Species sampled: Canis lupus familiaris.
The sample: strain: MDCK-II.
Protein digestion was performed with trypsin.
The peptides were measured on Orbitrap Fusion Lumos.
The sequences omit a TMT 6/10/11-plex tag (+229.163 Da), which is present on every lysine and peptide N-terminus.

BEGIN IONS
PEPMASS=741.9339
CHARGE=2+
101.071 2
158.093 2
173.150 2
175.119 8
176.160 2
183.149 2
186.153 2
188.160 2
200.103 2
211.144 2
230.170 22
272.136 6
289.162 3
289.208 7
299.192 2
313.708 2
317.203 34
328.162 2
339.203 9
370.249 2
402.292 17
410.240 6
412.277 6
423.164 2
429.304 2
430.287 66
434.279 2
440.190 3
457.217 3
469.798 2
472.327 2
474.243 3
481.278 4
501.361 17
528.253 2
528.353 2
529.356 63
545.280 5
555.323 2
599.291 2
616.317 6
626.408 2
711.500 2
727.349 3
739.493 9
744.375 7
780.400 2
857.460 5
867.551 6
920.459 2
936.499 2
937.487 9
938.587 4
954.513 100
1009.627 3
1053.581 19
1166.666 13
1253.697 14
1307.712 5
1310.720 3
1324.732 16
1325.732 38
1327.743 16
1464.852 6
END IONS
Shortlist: {"SLVPLQAAGQNR": 0.99}
Molecular formula: C61[13C]4H112N19[15N]O19 | Theoretical neutral mass: 1481.8517 Da | Share of listed intensity explained: 78% | Bond coverage: 10 of 11 | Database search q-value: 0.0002 | Precursor neutral mass: 1481.853 Da | Residues the ladder does not order: G9-Q10
Assignments: [(175.119, "y1"), (289.162, "y2"), (474.243, "y4"), (545.280, "y5"), (616.317, "y6"), (744.375, "y7"), (857.460, "y8"), (954.513, "y9"), (1053.581, "y10"), (1166.666, "y11"), (317.203, "b1"), (430.287, "b2"), (529.356, "b3"), (626.408, "b4"), (739.493, "b5"), (867.551, "b6"), (938.587, "b7"), (1009.627, "b8"), (158.093, "y1-17"), (272.136, "y2-17"), (457.217, "y4-17"), (528.253, "y5-17"), (599.291, "y6-17"), (727.349, "y7-17"), (937.487, "y9-17"), (412.277, "b2-18"), (289.208, "a1"), (402.292, "a2"), (501.361, "a3"), (711.500, "a5"), (183.149, "internal PL-28"), (200.103, "internal QA"), (211.144, "internal PL"), (328.162, "internal QAAG"), (339.203, "internal PLQ"), (410.240, "internal PLQA"), (481.278, "internal PLQAA"), (101.071, "Q immonium"), (230.170, "tag ion")]